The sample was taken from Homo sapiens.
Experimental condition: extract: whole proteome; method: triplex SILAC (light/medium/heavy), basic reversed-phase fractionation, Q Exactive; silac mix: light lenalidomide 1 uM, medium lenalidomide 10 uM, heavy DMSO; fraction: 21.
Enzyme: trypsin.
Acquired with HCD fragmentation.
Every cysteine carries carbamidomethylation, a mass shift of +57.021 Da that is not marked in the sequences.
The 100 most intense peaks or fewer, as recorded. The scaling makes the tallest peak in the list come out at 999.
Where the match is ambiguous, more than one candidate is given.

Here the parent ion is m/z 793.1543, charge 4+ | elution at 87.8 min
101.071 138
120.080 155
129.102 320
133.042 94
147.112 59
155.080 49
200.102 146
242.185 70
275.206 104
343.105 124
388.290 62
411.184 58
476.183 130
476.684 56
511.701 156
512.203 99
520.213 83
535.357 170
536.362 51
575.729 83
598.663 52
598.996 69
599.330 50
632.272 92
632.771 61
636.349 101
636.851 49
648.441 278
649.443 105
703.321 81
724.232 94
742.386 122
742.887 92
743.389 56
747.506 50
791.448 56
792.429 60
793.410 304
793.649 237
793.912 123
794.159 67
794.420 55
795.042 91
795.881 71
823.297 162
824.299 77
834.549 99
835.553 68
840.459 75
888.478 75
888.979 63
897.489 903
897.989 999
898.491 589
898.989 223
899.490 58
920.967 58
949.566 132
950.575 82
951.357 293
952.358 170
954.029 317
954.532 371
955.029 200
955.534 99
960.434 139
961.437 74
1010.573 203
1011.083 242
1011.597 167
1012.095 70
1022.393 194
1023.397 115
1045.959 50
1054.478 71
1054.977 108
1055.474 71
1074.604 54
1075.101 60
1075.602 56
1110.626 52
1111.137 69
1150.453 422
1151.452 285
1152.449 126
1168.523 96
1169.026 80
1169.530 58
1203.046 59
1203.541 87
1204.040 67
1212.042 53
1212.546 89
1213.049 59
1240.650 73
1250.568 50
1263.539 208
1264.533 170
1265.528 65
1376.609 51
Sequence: (-17.03)-QACEDHVQAQILPFREDSLDSVLFLKK
Confidence in the match: 99%
Not ruled out: none
Modifications: cyclisation to pyroglutamate on the N-terminus
Molecular formula: C141H221N37O44S
Explained intensity: 80%
Bonds covered: 17 of 26
Protein match: Cullin-4A (CUL4A, Q13619)
Taxon: Homo sapiens
Measured neutral mass: 3168.588 Da
Fragment annotation: 897.989 -> y15++ isotope, 897.489 -> y15++, 898.491 -> y15++ 2nd isotope, 1150.453 -> b10, 954.532 -> y16++ isotope, 129.102 -> y1-H2O, 954.029 -> y16++, 951.357 -> b8, 1151.452 -> b10 isotope, 648.441 -> y5, 1011.083 -> y17++ isotope, 898.989 -> y15++ 3rd isotope, 1263.539 -> b11, 1010.573 -> y17++, 955.029 -> y16++ 2nd isotope, 1022.393 -> b9, 535.357 -> y4, 1264.533 -> b11 isotope, 952.358 -> b8 isotope, 823.297 -> b7, 511.701 -> b9++, 120.080 -> imm(F), 200.102 -> int QA, 101.071 -> imm(Q), 949.566 -> y8, 476.183 -> b8++, 1152.449 -> b10 2nd isotope, 343.105 -> b3, 1023.397 -> b9 isotope, 1054.977 -> b18++ isotope, 649.443 -> y5 isotope, 275.206 -> y2, 512.203 -> b9++ isotope, 955.534 -> y16++ 3rd isotope, 1168.523 -> b20++, 133.042 -> imm(C(cam)), 724.232 -> b6, 632.272 -> b11++, 1212.546 -> b21++ isotope, 1203.541 -> b21-H2O++ isotope, 575.729 -> b10++, 950.575 -> y8 isotope, 703.321 -> b18+++, 1169.026 -> b20++ isotope, 824.299 -> b7 isotope, 888.478 -> y15-H2O++, 1055.474 -> b18++ 2nd isotope, 1054.478 -> b18++, 242.185 -> int LK, 598.996 -> y15+++ isotope, 1204.040 -> b21-H2O++ 2nd isotope, 1265.528 -> b11 2nd isotope, 888.979 -> y15-H2O++ isotope, 388.290 -> y3, 632.771 -> b11++ isotope, 1075.101 -> y18++ isotope, 147.112 -> y1, 1213.049 -> b21++ 2nd isotope, 1203.046 -> b21-H2O++, 1169.530 -> b20++ 2nd isotope, 1075.602 -> y18++ 2nd isotope, 476.684 -> b8++ isotope, 1074.604 -> y18++, 1212.042 -> b21++, 598.663 -> y15+++, 536.362 -> y4 isotope, 1376.609 -> b12, 599.330 -> y15+++ 2nd isotope, 1045.959 -> b18-NH3++, 747.506 -> y6, 155.080 -> a2